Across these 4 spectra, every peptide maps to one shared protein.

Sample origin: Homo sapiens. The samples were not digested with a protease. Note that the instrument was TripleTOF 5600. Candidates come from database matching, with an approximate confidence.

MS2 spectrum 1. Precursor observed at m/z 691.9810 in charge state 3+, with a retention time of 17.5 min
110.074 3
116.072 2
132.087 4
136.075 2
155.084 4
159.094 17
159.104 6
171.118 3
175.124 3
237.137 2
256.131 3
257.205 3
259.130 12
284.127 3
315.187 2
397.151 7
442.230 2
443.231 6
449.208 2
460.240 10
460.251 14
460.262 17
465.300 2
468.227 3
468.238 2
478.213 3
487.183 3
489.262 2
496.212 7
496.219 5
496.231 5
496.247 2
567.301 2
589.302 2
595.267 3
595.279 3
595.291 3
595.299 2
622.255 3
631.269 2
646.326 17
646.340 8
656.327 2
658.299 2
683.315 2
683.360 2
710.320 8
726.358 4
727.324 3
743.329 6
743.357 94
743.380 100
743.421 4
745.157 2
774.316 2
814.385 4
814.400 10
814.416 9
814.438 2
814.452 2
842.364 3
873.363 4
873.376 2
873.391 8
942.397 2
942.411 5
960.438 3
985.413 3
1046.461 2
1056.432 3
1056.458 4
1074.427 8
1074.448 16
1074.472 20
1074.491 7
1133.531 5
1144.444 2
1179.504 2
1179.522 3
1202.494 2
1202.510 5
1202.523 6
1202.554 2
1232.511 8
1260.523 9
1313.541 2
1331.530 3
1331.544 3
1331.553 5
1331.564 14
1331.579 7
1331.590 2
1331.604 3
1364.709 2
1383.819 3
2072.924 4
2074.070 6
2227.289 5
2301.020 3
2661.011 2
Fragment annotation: 743.357 y7, 159.094 imm. W, 646.326 y6, 1074.448 b10, 460.251 y4, 1331.564 b12, 814.400 y8, 1260.523 b11, 710.320 b7, 397.151 int(DGSH), 496.212 b5, 443.231 y4-17, 743.329 b14^2, 726.358 y7-17, 622.255 b11-17^2, 284.127 int(PGE), 468.227 a5, 1056.432 b10-18, 960.438 b9, 478.213 b5-18, 175.124 y1, 110.074 imm. H, 595.279 b6, 589.302 y5, 136.075 imm. Y, 873.376 b8, 942.397 b9-18, 1046.461 a10, 1313.541 b12-18, 442.230 y4-18
What it could be: {"VDGSHVDYSNWAPGEPTSR": 0.99}

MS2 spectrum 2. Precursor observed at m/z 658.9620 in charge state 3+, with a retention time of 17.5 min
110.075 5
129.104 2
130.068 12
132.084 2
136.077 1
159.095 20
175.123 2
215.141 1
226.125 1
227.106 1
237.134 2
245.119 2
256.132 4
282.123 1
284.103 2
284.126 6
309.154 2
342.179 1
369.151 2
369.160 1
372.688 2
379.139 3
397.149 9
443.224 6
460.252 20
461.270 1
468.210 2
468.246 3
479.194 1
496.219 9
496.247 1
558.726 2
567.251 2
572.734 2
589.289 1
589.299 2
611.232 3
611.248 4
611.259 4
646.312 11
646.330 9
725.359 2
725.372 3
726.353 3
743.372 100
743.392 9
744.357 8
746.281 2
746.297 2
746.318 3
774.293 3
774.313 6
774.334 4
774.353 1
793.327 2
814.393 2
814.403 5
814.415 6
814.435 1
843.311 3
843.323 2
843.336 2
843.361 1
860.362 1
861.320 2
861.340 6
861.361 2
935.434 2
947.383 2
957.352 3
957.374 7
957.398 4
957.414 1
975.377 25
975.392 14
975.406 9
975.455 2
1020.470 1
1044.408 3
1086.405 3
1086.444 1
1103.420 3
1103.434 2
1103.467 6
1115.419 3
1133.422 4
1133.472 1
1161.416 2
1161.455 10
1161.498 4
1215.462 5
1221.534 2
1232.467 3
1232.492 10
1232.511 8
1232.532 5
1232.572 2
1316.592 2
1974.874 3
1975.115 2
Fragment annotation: 743.372 y7, 975.377 b9, 460.252 y4, 646.312 y6, 1161.455 b10, 1232.492 b11, 496.219 b5, 397.149 b4, 957.374 b9-18, 284.126 int(PGE), 774.313 b7, 443.224 y4-17, 861.340 b8, 1215.462 b11-17, 814.403 y8, 611.248 b6, 1974.874 precursor, 379.139 b4-18, 726.353 y7-17, 746.318 a7, 843.323 b8-18, 175.123 y1, 572.734 b10-17^2, 369.151 a4, 237.134 int(HV), 725.359 y7-18, 589.299 y5, 947.383 a9, 245.119 y2-17, 227.106 int(EP), 1133.472 a10, 136.077 imm. Y, 479.194 b9-18^2, 282.123 int(GSH)
What it could be: {"DGSHVDYSNWAPGEPTSR": 0.99}

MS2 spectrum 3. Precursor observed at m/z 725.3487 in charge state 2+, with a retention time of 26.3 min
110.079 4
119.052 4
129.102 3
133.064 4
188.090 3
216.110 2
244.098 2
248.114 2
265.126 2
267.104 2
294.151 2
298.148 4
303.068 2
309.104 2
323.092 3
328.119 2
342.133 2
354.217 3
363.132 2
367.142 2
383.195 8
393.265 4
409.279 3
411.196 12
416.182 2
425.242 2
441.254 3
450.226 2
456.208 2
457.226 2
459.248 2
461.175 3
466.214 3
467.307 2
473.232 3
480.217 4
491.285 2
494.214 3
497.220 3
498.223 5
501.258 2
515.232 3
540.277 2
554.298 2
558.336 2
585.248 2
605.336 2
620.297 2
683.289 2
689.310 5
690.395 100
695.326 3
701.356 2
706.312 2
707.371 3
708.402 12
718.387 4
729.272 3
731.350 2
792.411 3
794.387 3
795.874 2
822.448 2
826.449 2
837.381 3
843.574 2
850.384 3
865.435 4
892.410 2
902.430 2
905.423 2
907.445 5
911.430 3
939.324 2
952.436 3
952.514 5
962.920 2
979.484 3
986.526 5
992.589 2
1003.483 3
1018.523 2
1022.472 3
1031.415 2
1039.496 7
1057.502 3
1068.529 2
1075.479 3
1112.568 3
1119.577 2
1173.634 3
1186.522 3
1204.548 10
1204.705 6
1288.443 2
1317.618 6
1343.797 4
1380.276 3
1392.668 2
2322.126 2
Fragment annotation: 411.196 b4, 1204.548 b11, 383.195 a4, 1039.496 y9, 1317.618 b12, 498.223 b5, 718.387 y6, 133.064 y1, 480.217 b5-18, 865.435 y7, 1075.479 b10, 1057.502 b10-18, 1186.522 b11-18, 1022.472 y9-17, 952.436 y8, 585.248 b6, 701.356 y6-17
What it could be: {"[-17.0265]-QADLSSFKSQELN": 0.99}

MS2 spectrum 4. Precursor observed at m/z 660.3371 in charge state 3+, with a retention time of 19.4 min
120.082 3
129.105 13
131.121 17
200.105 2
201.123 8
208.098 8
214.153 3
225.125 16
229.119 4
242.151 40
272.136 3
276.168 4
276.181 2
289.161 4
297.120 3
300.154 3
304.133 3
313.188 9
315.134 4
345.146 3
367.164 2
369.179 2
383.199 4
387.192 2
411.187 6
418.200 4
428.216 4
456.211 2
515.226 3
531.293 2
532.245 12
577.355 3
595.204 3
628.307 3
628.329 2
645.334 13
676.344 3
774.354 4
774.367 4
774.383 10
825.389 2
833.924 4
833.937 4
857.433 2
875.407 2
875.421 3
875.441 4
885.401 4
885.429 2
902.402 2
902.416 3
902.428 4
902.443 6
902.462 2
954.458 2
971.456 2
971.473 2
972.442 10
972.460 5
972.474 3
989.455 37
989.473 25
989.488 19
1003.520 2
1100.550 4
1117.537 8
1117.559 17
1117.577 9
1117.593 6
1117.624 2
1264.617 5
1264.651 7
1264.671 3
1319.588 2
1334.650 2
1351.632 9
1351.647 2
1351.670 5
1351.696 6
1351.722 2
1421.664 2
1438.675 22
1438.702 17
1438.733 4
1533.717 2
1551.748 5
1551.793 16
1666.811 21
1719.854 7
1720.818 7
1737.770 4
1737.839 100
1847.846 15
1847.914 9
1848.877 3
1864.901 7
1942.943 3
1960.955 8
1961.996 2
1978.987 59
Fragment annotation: 1737.839 y15, 1978.987 precursor, 242.151 b2, 989.473 y8, 1666.811 y14, 1117.559 y9, 1438.702 y12, 1551.793 y13, 225.125 b2-17, 645.334 y5, 532.245 y4, 972.442 y8-17, 1847.914 y16-18, 313.188 b3, 201.123 int(LS), 1719.854 y15-18, 1720.818 y15-17, 411.187 b4-17, 1264.617 y10, 1351.670 y11, 902.428 y7, 289.161 y2, 315.134 int(QAD), 276.168 int(FK), 1100.550 y9-17, 833.924 y14^2, 885.401 y7-17, 229.119 int(DL), 418.200 y3, 774.367 y6, 428.216 b4, 1848.877 y16-17, 300.154 int(ADL), 272.136 y2-17, 120.082 imm. F, 628.307 y5-17, 345.146 int(SQE), 515.226 y4-17, 676.344 y11^2, 214.153 a2, 825.389 y14-17^2, 971.456 y8-18, 1421.664 y12-17, 628.329 b6, 1334.650 b12, 387.192 int(ADLS), 200.105 int(QA)
What it could be: {"LQADLSSFKSQELNERN": 0.99}

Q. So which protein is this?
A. Low affinity immunoglobulin epsilon Fc receptor (FCER2, P06734).

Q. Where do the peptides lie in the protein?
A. LQADLSSFKSQELNERN (116-132), QADLSSFKSQELN (117-129), VDGSHVDYSNWAPGEPTSR (235-253), DGSHVDYSNWAPGEPTSR (236-253).

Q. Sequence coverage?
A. Coverage: 36 of 321 residues, 11%.